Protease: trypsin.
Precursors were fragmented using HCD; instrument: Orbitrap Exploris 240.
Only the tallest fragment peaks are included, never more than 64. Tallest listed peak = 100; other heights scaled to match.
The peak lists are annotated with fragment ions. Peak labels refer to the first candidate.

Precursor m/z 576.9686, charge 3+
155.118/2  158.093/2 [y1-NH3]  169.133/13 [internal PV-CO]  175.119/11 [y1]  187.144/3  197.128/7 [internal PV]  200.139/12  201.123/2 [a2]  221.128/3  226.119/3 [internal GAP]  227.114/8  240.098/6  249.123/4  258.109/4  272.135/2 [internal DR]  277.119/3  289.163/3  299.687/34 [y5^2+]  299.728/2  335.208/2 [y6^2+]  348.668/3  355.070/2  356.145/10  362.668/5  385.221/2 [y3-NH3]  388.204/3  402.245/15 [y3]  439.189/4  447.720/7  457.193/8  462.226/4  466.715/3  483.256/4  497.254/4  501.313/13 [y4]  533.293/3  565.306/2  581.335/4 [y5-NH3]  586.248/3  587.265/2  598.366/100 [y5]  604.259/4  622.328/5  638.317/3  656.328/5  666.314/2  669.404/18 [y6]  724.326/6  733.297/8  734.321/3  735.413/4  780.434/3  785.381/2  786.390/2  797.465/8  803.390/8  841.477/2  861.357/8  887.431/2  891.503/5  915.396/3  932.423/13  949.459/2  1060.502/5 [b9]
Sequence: VELDRQFDGAPVQVR (70%); else other (30%)